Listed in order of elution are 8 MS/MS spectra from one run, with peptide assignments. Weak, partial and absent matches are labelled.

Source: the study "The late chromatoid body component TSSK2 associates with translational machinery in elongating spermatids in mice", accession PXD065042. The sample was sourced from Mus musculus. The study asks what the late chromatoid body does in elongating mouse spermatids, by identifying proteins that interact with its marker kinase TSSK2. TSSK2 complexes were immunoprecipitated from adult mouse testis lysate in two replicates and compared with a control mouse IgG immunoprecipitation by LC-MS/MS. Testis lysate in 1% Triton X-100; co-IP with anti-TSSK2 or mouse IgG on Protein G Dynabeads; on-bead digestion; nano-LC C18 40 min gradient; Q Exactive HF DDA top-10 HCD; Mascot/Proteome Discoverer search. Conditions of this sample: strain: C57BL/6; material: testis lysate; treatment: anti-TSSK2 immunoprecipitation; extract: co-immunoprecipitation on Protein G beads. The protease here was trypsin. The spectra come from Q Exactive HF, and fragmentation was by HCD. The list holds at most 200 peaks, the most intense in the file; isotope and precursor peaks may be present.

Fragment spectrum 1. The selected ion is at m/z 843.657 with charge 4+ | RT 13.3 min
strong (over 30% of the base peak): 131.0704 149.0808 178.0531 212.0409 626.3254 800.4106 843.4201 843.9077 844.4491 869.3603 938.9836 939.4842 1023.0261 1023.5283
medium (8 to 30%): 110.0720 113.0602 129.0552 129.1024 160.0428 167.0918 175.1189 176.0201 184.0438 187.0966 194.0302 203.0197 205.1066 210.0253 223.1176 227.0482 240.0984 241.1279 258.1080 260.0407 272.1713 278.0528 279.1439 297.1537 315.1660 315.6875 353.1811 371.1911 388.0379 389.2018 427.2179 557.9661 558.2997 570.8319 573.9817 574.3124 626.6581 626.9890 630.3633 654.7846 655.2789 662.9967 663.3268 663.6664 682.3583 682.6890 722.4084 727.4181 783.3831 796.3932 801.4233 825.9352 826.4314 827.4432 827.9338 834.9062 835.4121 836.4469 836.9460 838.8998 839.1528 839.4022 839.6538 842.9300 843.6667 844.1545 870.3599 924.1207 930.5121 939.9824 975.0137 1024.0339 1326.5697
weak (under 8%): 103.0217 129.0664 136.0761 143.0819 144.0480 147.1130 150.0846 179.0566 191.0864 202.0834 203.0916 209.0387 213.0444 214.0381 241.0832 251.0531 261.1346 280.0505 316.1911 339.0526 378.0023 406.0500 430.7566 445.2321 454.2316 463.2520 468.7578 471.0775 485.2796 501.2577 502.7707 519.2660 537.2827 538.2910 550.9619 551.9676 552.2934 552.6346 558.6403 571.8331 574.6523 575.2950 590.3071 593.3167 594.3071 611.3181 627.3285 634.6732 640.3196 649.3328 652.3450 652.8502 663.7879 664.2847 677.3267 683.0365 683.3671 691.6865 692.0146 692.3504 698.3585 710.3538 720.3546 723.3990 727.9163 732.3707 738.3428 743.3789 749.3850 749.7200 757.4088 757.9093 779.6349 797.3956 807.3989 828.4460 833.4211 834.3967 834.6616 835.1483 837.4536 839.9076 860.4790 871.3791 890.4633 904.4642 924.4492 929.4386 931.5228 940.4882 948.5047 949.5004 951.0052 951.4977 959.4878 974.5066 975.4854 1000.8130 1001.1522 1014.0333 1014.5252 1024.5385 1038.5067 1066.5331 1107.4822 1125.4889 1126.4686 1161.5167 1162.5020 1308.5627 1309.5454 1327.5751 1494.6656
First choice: EQLTEHNGTDNSPAPEHNQEVGLKDGRIER via the M+1 peak
Estimated confidence: likely, 80%
Other candidates: EQLTEHN(deam)GTDNSPAPEHNQEVGLKDGRIER (long shot, 10%); other (long shot, 10%)
Organism: Mus musculus
Assignments for the first candidate: 110.0720 imm(H); 175.1189 y1; 240.0984 b2-H2O; 241.0832 b2-NH3; 258.1080 b2; 315.6875 y5^2; 316.1911 y5^2 isotope; 353.1811 b3-H2O; 371.1911 b3; 454.2316 b4-H2O; 485.2796 y8-NH3^2; 550.9619 y14^3; 626.3254 y16^3; 626.6581 y16^3 isotope; 626.9890 y16^3 2nd isotope; 627.3285 y16^3 3rd isotope; 630.3633 y5; 654.7846 b12-H2O^2; 663.7879 b12^2; 664.2847 b12^2 isotope; 682.3583 y18^3; 682.6890 y18^3 isotope; 738.3428 b6; 749.3850 y20^3; 749.7200 y20^3 isotope; 757.4088 y13^2; 757.9093 y13^2 isotope; 825.9352 y14^2; 826.4314 y14^2 isotope; 838.8998 precursor-H2O^4; 839.1528 precursor-NH3^4; 839.4022 precursor-NH3^4 isotope; 839.6538 precursor-NH3^4 2nd isotope; 839.9076 precursor-NH3^4 3rd isotope; 890.4633 y15^2; 924.1207 y25^3; 924.4492 y25^3 isotope; 938.9836 y16^2; 939.4842 y16^2 isotope; 939.9824 y16^2 2nd isotope; 940.4882 y16^2 3rd isotope; 974.5066 y17^2; 975.0137 y17^2 isotope; 1000.8130 y27^3; 1001.1522 y27^3 isotope; 1014.0333 y18-H2O^2; 1014.5252 y18-NH3^2; 1023.0261 y18^2; 1023.5283 y18^2 isotope; 1024.0339 y18^2 2nd isotope; 1024.5385 y18^2 3rd isotope; 1038.5067 y28^3; 1066.5331 y19^2; 1107.4822 b10-H2O; 1125.4889 b10; 1308.5627 b12-H2O; 1309.5454 b12-NH3; 1326.5697 b12; 1327.5751 b12 isotope; 1494.6656 b14

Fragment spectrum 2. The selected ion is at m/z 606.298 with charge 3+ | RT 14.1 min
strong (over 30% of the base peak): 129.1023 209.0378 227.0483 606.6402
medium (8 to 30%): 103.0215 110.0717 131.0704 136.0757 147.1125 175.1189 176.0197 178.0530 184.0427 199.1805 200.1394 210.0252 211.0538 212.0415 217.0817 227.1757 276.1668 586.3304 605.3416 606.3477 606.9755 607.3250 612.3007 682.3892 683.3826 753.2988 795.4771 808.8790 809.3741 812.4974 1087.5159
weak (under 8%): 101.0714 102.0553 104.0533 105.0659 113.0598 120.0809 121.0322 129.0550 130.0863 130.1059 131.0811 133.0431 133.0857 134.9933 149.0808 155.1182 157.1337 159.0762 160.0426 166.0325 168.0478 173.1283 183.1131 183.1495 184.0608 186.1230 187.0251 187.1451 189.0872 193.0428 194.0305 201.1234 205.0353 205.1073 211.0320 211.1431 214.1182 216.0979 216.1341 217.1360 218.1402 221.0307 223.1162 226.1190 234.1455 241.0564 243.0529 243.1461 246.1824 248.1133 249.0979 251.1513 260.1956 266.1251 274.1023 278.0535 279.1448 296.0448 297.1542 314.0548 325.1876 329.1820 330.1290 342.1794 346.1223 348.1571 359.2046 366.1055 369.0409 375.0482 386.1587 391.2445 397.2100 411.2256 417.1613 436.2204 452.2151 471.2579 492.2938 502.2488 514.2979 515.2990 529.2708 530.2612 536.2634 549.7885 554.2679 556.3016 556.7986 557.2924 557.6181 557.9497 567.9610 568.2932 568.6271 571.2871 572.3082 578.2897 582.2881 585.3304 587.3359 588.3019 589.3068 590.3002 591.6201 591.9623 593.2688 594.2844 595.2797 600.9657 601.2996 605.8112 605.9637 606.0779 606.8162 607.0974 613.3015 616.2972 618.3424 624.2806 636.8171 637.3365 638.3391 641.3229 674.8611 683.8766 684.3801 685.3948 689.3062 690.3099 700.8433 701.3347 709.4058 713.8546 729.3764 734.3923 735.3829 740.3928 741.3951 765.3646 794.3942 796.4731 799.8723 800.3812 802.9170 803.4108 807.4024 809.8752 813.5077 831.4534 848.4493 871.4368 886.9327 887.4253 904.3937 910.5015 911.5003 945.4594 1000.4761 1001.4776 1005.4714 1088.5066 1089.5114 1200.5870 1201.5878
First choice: AKSEEALSEMKSQYSK via the M+1 peak
Estimated confidence: very likely, 90%
Formula: C76H126N20O29S
Explained intensity: 24%
Organism: Mus musculus
Order taken from the database: E5-A6, S12-Q13
Assignments: 101.0714 imm(Q); 102.0553 imm(E); 104.0533 imm(M); 129.1023 y1-H2O; 130.0863 y1-NH3; 130.1059 y1-H2O isotope; 136.0757 imm(Y); 147.1125 y1; 183.1131 b2-NH3; 200.1394 b2; 216.1341 y2-H2O; 234.1455 y2; 397.2100 y3; 436.2204 y7^2; 582.2881 y15^3; 588.3019 a6; 589.3068 a6 isotope; 594.2844 y5-H2O; 595.2797 y5-NH3; 605.9637 precursor^3; 612.3007 y5; 613.3015 y5 isotope; 616.2972 b6; 700.8433 y12^2; 701.3347 b13-H2O^2; 729.3764 b7; 740.3928 y6; 741.3951 y6 isotope; 765.3646 y13^2; 799.8723 y14-H2O^2; 800.3812 y14-H2O^2 isotope; 808.8790 y14^2; 809.3741 y14^2 isotope; 809.8752 y14^2 2nd isotope; 871.4368 y7; 945.4594 b9; 1000.4761 y8; 1001.4776 y8 isotope; 1087.5159 y9; 1200.5870 y10; 1201.5878 y10 isotope

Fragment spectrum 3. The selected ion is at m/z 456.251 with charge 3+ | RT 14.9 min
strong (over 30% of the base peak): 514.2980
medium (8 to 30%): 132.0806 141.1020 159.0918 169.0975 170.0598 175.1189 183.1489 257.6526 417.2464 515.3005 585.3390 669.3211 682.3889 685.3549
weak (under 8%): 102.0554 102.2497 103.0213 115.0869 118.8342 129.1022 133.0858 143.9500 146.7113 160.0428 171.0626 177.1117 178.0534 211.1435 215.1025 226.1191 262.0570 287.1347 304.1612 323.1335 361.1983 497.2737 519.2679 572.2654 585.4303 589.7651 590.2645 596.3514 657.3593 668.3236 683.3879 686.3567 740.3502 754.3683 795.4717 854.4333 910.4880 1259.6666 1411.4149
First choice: VN(deam)NKDLPAPIER
Estimated confidence: very likely, 95%
Formula: C59H99N17O20
Explained intensity: 66%
Order taken from the database: V1-N2, N3-D5
Assignments: 102.0554 imm(E); 141.1020 int(PA-CO); 169.0975 int(PA); 175.1189 y1; 183.1489 int(LP-CO); 211.1435 int(LP); 215.1025 b2; 257.6526 y4^2; 287.1347 y2-NH3; 304.1612 y2; 417.2464 y3; 497.2737 y4-NH3; 514.2980 y4; 515.3005 y4 isotope; 572.2654 b5; 585.3390 y5; 657.3593 a6; 668.3236 b6-NH3; 682.3889 y6; 683.3879 y6 isotope; 685.3549 b6; 686.3567 b6 isotope; 795.4717 y7

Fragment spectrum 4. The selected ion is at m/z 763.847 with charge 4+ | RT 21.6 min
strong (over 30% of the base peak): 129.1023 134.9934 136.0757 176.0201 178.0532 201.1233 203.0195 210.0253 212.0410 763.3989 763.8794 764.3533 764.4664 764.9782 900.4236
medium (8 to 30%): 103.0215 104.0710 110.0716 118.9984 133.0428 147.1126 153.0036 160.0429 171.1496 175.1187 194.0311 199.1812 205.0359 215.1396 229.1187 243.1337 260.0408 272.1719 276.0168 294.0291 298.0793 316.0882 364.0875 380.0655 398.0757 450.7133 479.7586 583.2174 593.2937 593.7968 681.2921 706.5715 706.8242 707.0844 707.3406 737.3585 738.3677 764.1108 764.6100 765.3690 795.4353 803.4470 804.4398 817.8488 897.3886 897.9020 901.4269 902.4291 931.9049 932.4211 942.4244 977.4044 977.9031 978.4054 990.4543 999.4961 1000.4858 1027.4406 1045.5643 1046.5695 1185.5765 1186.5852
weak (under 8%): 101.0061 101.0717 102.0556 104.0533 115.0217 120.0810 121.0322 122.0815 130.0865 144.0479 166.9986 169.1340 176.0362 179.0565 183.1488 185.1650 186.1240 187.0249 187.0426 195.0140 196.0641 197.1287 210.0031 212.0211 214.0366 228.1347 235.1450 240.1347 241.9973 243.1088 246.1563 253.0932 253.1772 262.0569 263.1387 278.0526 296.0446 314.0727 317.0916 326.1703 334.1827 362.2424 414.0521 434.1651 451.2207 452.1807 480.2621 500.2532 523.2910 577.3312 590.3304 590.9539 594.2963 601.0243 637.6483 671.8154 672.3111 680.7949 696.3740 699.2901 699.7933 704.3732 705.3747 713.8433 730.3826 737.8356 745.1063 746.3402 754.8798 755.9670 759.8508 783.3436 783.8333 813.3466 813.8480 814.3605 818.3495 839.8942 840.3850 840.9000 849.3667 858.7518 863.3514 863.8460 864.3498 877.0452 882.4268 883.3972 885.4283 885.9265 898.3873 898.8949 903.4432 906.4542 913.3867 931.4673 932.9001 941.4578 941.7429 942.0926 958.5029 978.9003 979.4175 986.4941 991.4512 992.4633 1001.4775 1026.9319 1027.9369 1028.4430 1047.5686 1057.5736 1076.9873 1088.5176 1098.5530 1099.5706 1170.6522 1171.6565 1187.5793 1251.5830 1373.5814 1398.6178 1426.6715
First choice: DLPVHAC(cam)SYC(cam)GIHDPAC(cam)VVYC(cam)NTSKK via the M+1 peak
Estimated confidence: very likely, 90%
Formula: C129H199N37O41S4
Explained intensity: 24%
Organism: Mus musculus
Order taken from the database: D1-L2, V4-I12, H13-D14, P15-A16, N22-T23, S24-K25
Assignments: 110.0716 imm(H); 129.1023 y1-H2O; 130.0865 y1-NH3; 133.0428 imm(C(cam)); 136.0757 imm(Y); 147.1126 y1; 201.1233 a2; 229.1187 b2; 326.1703 b3; 362.2424 y3; 450.7133 y7^2; 500.2532 y8^2; 577.3312 y5; 713.8433 y12^2; 737.3585 y6; 738.3677 y6 isotope; 813.3466 b14^2; 813.8480 b14^2 isotope; 839.8942 y14^2; 882.4268 y7-H2O; 883.3972 y7-NH3; 897.3886 b16^2; 900.4236 y7; 901.4269 y7 isotope; 902.4291 y7 2nd isotope; 941.7429 y24^3; 977.4044 b17^2; 977.9031 b17^2 isotope; 978.4054 b17^2 2nd isotope; 978.9003 b17^2 3rd isotope; 999.4961 y8; 1026.9319 b18^2; 1027.4406 b18^2 isotope; 1027.9369 b18^2 2nd isotope; 1028.4430 b18^2 3rd isotope; 1098.5530 y9; 1373.5814 b12; 1426.6715 y12

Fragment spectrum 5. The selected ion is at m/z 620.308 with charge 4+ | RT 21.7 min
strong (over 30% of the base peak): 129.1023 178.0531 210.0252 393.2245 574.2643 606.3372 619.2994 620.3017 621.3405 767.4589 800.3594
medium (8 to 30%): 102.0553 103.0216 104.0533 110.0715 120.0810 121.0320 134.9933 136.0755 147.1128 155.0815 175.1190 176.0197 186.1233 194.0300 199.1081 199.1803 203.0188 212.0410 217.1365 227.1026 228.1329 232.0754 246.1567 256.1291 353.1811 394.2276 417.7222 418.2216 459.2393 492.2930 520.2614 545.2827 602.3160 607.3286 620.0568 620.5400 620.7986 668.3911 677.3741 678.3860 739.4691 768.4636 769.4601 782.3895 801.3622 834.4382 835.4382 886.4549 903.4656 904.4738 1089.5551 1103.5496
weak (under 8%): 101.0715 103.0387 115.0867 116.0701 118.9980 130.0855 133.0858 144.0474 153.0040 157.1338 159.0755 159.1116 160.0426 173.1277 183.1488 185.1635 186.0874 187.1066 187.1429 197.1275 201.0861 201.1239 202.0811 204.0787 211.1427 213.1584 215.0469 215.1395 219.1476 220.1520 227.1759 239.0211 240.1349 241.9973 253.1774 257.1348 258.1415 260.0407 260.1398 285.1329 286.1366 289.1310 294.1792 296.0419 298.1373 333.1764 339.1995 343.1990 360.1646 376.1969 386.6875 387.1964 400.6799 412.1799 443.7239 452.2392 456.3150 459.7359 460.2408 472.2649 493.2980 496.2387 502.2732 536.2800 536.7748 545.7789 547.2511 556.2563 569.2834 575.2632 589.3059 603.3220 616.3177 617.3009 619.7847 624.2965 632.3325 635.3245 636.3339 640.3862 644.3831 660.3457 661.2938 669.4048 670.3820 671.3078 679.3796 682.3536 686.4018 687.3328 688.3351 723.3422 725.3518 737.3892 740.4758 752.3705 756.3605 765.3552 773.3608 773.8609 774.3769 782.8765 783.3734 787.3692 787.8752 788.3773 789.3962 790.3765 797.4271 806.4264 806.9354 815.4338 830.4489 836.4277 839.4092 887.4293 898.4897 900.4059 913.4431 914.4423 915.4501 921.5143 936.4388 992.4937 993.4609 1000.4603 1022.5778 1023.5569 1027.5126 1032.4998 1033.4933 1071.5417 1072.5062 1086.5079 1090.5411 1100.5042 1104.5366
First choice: AC(cam)KVDPELNSMKAEPEANVFAR via the M+2 peak
Estimated confidence: near certain, 98%
Formula: C105H170N30O35S2
Explained intensity: 27%
Organism: Mus musculus
Order taken from the database: A1-C2, K3-V4, P6-E7, N9-K12, A13-E14
Assignments: 102.0553 imm(E); 104.0533 imm(M); 120.0810 imm(F); 175.1190 y1; 204.0787 a2; 232.0754 b2; 246.1567 y2; 343.1990 int(KVD); 376.1969 y3-NH3; 393.2245 y3; 394.2276 y3 isotope; 400.6799 b7^2; 412.1799 int(PEAN); 443.7239 y8-NH3^2; 452.2392 y8^2; 459.2393 b4; 460.2408 b4 isotope; 492.2930 y4; 493.2980 y4 isotope; 556.2563 b5-H2O; 574.2643 b5; 575.2632 b5 isotope; 589.3059 y5-NH3; 606.3372 y5; 624.2965 b17^3; 660.3457 y6-NH3; 677.3741 y6; 687.3328 b12^2; 782.3895 y14^2; 787.3692 b14^2; 787.8752 b14^2 isotope; 788.3773 b14^2 2nd isotope; 789.3962 y7-NH3; 800.3594 b7; 801.3622 b7 isotope; 806.4264 y7; 903.4656 y8; 904.4738 y8 isotope; 913.4431 b8; 914.4423 b8 isotope; 915.4501 b8 2nd isotope; 1103.5496 y10

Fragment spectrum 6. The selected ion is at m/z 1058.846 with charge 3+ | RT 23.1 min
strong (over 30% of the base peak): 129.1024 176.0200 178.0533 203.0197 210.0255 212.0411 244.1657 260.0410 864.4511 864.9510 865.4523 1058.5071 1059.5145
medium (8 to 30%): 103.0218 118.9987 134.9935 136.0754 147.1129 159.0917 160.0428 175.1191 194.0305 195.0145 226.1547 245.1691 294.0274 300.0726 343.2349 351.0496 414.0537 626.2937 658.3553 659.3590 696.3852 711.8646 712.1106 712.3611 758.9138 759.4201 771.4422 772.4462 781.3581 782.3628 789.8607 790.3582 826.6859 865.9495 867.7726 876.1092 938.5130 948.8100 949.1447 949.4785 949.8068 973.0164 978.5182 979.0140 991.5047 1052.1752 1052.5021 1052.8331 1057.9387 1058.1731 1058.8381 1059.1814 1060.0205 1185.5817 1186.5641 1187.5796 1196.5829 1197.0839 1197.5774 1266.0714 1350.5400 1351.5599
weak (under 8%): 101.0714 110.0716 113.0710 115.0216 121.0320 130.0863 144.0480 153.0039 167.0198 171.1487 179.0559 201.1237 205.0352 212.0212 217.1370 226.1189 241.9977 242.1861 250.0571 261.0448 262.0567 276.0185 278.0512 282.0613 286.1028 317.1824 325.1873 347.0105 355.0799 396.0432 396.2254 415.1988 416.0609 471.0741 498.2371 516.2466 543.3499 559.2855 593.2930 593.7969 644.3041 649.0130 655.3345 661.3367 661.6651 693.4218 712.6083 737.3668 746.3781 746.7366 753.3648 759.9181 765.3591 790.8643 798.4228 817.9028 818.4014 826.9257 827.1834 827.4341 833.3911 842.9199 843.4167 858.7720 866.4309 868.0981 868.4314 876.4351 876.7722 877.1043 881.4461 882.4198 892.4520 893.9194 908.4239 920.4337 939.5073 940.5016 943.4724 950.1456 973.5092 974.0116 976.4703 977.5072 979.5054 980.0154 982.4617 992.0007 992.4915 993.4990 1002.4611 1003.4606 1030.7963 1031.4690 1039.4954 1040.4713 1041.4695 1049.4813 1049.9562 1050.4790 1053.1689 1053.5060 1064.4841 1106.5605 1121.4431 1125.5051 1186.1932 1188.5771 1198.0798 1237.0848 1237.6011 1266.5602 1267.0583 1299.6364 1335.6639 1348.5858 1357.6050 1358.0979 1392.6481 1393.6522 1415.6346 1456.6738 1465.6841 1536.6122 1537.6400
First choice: EVWTQHPGEGTAVSGGSEEKDFSDVTVVPK via the M+2 peak
Estimated confidence: very likely, 90%
Formula: C138H210N36O50
Explained intensity: 26%
Organism: Mus musculus
Order taken from the database: E1-W3, P7-E9, G10-V13, S14-K20, D21-V25, T26-V27
Assignments: 101.0714 imm(Q); 110.0716 imm(H); 129.1024 y1-H2O; 130.0863 y1-NH3; 147.1129 y1; 159.0917 imm(W); 201.1237 a2; 226.1547 y2-H2O; 244.1657 y2; 245.1691 y2 isotope; 343.2349 y3; 415.1988 b3; 498.2371 b4-H2O; 516.2466 b4; 543.3499 y5; 626.2937 b5-H2O; 644.3041 b5; 753.3648 a6; 781.3581 b6; 782.3628 b6 isotope; 882.4198 y17-NH3^2; 1052.1752 precursor-H2O^3; 1052.5021 precursor-H2O^3 isotope; 1052.8331 precursor-H2O^3 2nd isotope; 1053.1689 precursor-H2O^3 3rd isotope; 1058.1731 precursor^3; 1058.5071 precursor^3 isotope; 1058.8381 precursor^3 2nd isotope; 1059.1814 precursor^3 3rd isotope; 1064.4841 b9; 1106.5605 y10; 1196.5829 y24^2; 1197.0839 y24^2 isotope; 1197.5774 y24^2 2nd isotope; 1198.0798 y24^2 3rd isotope; 1357.6050 b26-NH3^2; 1358.0979 b26-NH3^2 isotope; 1392.6481 b13; 1393.6522 b13 isotope; 1415.6346 b27^2; 1456.6738 b28-NH3^2

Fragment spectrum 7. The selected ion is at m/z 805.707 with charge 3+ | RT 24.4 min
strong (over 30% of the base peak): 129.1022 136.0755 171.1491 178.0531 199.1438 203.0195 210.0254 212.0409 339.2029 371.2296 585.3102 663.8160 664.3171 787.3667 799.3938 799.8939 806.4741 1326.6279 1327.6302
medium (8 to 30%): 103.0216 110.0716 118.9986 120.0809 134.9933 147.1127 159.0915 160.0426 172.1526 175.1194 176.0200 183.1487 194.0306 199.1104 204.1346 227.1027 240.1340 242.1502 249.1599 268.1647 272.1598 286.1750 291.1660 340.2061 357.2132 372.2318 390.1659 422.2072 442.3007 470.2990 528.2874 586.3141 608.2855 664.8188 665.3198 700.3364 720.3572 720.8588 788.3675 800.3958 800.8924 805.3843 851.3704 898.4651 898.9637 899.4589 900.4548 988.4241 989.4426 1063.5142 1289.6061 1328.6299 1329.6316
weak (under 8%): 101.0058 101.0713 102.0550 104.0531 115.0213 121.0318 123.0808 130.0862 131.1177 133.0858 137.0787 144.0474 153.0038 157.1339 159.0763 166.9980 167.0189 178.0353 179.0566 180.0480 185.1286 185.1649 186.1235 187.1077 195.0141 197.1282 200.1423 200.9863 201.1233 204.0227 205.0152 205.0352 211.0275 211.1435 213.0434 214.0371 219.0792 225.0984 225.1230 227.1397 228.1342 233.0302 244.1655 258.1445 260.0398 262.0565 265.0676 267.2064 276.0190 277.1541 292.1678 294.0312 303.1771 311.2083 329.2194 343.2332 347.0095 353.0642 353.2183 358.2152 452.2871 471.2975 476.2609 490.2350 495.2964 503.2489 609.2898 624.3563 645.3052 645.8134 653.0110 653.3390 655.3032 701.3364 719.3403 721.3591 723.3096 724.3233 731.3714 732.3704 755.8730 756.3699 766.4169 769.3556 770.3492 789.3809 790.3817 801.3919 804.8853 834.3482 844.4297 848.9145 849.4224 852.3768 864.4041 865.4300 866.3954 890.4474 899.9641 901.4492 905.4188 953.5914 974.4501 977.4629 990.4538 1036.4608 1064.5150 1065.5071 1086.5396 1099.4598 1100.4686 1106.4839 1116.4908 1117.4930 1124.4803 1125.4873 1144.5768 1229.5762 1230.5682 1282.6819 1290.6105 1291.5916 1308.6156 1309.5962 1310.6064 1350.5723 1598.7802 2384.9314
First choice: LQYGTSVDMEPEYISDGPQQR via the M+2 peak
Estimated confidence: near certain, 99%
Formula: C103H157N27O38S
Explained intensity: 17%
Organism: Mus musculus
Order taken from the database: L1-Q2, Y3-D8, M9-E10, P11-E12, P18-Q19
Assignments: 101.0713 imm(Q); 102.0550 imm(E); 104.0531 imm(M); 136.0755 imm(Y); 137.0787 imm(Y) isotope; 175.1194 y1; 225.1230 b2-NH3; 242.1502 b2; 303.1771 y2; 528.2874 y4; 585.3102 y5; 586.3141 y5 isotope; 645.3052 y11^2; 700.3364 y6; 701.3364 y6 isotope; 731.3714 b7-H2O; 732.3704 b7-H2O isotope; 769.3556 y7-H2O; 770.3492 y7-NH3; 787.3667 y7; 788.3675 y7 isotope; 864.4041 b8; 900.4548 y8; 1063.5142 y9; 1064.5150 y9 isotope; 1106.4839 b10-H2O; 1124.4803 b10; 1125.4873 b10 isotope; 1289.6061 y11; 1290.6105 y11 isotope; 1350.5723 b12

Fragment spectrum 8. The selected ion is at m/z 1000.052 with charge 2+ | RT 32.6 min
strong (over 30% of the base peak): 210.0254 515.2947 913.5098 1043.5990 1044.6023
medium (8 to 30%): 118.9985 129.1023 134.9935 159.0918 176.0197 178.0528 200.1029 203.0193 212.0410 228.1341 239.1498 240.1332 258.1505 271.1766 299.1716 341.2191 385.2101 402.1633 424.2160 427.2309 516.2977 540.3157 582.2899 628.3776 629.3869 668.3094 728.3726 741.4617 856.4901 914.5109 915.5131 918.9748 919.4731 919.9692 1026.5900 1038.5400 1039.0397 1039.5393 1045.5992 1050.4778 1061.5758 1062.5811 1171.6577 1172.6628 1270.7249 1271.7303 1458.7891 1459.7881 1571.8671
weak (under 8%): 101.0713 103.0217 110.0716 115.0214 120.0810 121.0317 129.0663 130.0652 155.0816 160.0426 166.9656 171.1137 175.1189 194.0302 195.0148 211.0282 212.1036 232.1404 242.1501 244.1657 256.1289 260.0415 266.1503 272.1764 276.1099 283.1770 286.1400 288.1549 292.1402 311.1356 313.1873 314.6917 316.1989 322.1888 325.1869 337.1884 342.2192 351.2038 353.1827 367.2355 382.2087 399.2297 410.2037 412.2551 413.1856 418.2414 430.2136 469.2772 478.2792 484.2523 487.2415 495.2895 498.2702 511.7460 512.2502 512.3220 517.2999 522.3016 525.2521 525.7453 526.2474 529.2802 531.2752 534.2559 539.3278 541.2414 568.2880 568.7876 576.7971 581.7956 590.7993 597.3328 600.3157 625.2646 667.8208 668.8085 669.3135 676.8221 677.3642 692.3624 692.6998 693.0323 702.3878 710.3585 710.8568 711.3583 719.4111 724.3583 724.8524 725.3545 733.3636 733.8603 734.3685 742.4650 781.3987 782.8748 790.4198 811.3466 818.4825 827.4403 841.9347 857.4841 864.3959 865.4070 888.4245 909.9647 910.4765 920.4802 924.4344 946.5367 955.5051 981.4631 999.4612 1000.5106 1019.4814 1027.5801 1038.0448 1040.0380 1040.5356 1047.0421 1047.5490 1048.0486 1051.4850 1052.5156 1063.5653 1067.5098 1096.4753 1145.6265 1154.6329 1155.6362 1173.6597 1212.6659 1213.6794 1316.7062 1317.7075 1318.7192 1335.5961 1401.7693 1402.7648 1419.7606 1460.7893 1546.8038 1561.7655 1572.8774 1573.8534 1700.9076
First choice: AGAVQLGMVQPGAVQLGVFR via the M+1 peak
Estimated confidence: near certain, 99%
Formula: C89H148N26O24S
Explained intensity: 29%
Organism: Mus musculus
Order taken from the database: A1-G2, G12-A13, Q15-L16, G17-V18
Assignments: 101.0713 a2; 120.0810 imm(F); 129.0663 b2; 175.1189 y1; 200.1029 b3; 228.1341 int(GAV); 271.1766 a4; 299.1716 b4; 322.1888 y2; 325.1869 int(VQP); 341.2191 int(VQL); 342.2192 int(VQL) isotope; 382.2087 int(VQPG); 410.2037 b5-NH3; 412.2551 int(AVQL); 427.2309 b5; 430.2136 int(QLGM); 478.2792 y4; 512.3220 a6; 522.3016 y10^2; 540.3157 b6; 597.3328 b7; 702.3878 y6-NH3; 710.3585 b8-H2O; 711.3583 b8-NH3; 719.4111 y6; 728.3726 b8; 818.4825 y7; 827.4403 b9; 946.5367 y9; 955.5051 b10; 1026.5900 y10-NH3; 1043.5990 y10; 1044.6023 y10 isotope; 1045.5992 y10 2nd isotope; 1154.6329 y11-NH3; 1155.6362 y11-NH3 isotope; 1171.6577 y11; 1172.6628 y11 isotope; 1173.6597 y11 2nd isotope; 1270.7249 y12; 1271.7303 y12 isotope; 1401.7693 y13; 1402.7648 y13 isotope; 1458.7891 y14; 1459.7881 y14 isotope; 1460.7893 y14 2nd isotope; 1571.8671 y15; 1572.8774 y15 isotope